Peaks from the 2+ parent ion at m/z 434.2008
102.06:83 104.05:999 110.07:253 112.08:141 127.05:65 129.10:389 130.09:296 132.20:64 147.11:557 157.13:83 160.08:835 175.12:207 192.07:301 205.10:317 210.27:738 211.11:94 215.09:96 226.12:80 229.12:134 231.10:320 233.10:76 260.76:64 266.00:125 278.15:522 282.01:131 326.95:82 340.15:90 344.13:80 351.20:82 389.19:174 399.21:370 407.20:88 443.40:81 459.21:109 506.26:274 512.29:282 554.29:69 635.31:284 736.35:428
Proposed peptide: MTEVEMK - confident
Mods: none | Error: -0.8 ppm | Bond coverage: 6 of 6 | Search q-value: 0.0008 | Residues whose order the peaks leave open: none
Peak assignments:
imm(E): 102.06
imm(M): 104.05
y1-H2O: 129.10
y1-NH3: 130.09
y1: 147.11
a2: 205.10
int. EV-H2O: 211.11
b2-H2O: 215.09
int. EV: 229.12
int. TE: 231.10
b2: 233.10
y2: 278.15
b3-H2O: 344.13
y3-H2O: 389.19
y3: 407.20
int. TEVE: 459.21
y4: 506.26
y5: 635.31
y6: 736.35

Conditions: The sample derives from Bacillus subtilis subsp. subtilis str. 168. Sample conditions: strain: 168. Protein digestion was performed with trypsin. MS instrument: Q Exactive.